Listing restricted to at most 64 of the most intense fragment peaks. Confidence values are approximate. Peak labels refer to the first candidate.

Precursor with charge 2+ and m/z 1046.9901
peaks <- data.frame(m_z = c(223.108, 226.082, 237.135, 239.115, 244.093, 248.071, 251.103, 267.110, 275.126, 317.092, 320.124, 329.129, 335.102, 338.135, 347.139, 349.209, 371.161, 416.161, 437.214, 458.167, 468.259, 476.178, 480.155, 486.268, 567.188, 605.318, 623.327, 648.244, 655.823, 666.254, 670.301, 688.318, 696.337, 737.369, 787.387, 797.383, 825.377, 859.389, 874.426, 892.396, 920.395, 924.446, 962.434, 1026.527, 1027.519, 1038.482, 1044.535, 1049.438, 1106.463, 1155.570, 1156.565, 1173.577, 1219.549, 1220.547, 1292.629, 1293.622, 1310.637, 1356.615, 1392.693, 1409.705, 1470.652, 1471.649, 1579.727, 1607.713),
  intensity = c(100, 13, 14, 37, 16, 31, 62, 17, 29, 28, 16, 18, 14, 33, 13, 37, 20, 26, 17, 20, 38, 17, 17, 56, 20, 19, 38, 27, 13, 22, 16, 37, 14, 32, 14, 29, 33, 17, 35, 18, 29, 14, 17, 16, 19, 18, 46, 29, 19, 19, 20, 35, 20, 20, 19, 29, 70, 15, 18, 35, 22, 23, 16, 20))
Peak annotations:
| m/z | ion |
|---|---|
| 349.21 | y3 +TTK |
| 486.27 | y4 +H |
| 623.33 | y5 +H |
| 737.37 | y6 +N |
| 874.43 | y7 +H |
| 1044.54 | y9 +GL |
| 1173.58 | y10 +E |
| 1310.64 | y11 +H |
| 655.82 | y11²⁺ |
| 1409.71 | y12 +V |
| 251.10 | b2 +SY |
| 338.14 | b3 +S |
| 920.40 | b8 |
| 1049.44 | b9 +E |
| 1106.46 | b10 +G |
| 1219.55 | b11 +L |
| 1356.62 | b12 +H |
| 1470.65 | b13 +N |
| 1607.71 | b14 +H |
| 468.26 | y4-H2O |
| 605.32 | y5-H2O |
| 1026.53 | y9-H2O |
| 1155.57 | y10-H2O |
| 1292.63 | y11-H2O |
| 1293.62 | y11-NH3 |
| 320.12 | b3-H2O |
| 480.16 | b4-H2O |
| 567.19 | b5-H2O |
| 666.25 | b6-H2O |
| 223.11 | a2 |
| 892.40 | a8 |
| 1038.48 | precursor-NH3²⁺ |
| 237.14 | internal VH |
| 239.12 | internal HT |
| 248.07 | internal SC[Carbamidomethyl] |
| 267.11 | internal HE |
| 275.13 | internal HH |
| 317.09 | internal SC[Carbamidomethyl]S-H2O |
| 329.13 | internal C[Carbamidomethyl]SV-H2O |
| 335.10 | internal SC[Carbamidomethyl]S |
| 347.14 | internal C[Carbamidomethyl]SV |
| 437.21 | internal HEGL |
| 1156.57 | y10-H2O+i |
| 1220.55 | b11+i |
| 1471.65 | b13+i |
Match: SYSC[Carbamidomethyl]SVVHEGLHNHHTTK
Chance of being right: 0.99
Runners-up: none
PTMs: carbamidomethylation on C4 | Monoisotopic mass: 2091.9545 Da | Precursor error: +5.3 ppm | Precursor neutral mass: 2091.966 Da | Peptide ends: one end was not made by the enzyme | Order not fixed by the main ion series: S1-Y2, C4-V6, T16-K18

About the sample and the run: Enzymatic digestion was performed using trypsin. Instrument and fragmentation method: Q Exactive, HCD.